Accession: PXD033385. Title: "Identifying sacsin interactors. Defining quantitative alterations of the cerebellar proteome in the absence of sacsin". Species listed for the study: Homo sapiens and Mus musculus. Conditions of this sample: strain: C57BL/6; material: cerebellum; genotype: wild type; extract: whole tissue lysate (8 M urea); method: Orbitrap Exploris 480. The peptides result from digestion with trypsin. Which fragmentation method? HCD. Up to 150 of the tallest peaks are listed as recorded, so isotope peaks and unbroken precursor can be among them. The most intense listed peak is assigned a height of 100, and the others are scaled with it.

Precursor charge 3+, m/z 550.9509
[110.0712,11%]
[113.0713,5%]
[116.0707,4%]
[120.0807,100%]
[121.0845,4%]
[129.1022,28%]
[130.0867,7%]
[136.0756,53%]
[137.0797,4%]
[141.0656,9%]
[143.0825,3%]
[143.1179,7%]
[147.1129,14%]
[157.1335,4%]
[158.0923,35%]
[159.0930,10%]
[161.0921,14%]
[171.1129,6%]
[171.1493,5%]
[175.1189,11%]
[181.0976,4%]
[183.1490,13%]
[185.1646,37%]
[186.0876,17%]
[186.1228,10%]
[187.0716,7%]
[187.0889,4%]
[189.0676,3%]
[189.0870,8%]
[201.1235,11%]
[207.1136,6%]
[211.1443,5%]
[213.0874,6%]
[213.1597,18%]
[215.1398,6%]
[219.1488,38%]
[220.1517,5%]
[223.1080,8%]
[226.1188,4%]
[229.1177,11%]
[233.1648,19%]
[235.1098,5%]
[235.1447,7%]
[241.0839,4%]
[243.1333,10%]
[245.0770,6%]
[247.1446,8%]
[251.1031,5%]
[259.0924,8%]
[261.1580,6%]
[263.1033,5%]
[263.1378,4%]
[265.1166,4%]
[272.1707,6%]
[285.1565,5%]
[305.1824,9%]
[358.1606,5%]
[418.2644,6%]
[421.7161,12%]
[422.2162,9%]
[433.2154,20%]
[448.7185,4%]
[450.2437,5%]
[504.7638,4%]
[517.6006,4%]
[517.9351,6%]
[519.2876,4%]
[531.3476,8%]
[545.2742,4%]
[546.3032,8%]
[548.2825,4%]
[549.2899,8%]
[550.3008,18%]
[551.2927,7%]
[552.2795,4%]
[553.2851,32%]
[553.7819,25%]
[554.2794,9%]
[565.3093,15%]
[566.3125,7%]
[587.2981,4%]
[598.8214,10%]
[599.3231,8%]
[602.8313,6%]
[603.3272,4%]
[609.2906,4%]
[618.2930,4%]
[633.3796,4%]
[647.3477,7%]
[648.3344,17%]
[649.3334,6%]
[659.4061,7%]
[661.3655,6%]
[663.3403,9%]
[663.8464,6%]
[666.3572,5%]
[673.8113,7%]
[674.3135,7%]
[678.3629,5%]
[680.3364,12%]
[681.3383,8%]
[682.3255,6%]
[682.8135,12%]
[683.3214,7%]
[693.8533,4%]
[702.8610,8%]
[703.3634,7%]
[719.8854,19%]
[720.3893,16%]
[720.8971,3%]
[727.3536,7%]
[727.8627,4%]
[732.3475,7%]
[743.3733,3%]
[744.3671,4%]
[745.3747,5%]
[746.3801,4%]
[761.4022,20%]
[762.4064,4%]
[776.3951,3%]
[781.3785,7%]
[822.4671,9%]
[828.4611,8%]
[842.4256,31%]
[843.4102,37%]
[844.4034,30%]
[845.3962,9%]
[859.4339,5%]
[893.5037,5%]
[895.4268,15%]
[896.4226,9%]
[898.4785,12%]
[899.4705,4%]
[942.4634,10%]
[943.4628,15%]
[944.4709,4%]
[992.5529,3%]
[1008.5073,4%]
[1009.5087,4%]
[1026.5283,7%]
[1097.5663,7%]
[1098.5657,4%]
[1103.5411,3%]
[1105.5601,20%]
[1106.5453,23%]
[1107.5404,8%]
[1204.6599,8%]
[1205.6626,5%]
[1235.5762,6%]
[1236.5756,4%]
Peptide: FVEGLPINDFSREK, high
Cleavages seen: 8 of 13 | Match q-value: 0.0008 | Observed mass: 1649.831 Da
Peak annotations: immonium F at 120.0807 | immonium F+i at 121.0845 | y1-H2O at 129.1022 | y1-NH3 at 130.0867 | y1 at 147.1129 | a2 at 219.1488 | a2+i at 220.1517 | b2 at 247.1446 | y8^2 at 504.7638 | y4 at 519.2876 | prec-NH3^3 at 545.2742 | y9^2 at 553.2851 | y9^2+i at 553.7819 | y9^2+2i at 554.2794 | y5 at 666.3572 | PINDFS internal at 674.3135 | y12-H2O^2 at 693.8533 | y12^2 at 702.8610 | y12^2+i at 703.3634 | b13-NH3^2 at 744.3671 | y6 at 781.3785 | y7 at 895.4268 | y7+i at 896.4226 | y8 at 1008.5073 | y8+i at 1009.5087 | y9 at 1105.5601
Further peaks fit a co-eluting peptide: LVLEVAQHLGESTVR [z=3] - y1 at 175.1189 | b2 at 213.1597 | y6 at 648.3344 | y8 at 898.4785 | y9 at 1026.5283 | y10 at 1097.5663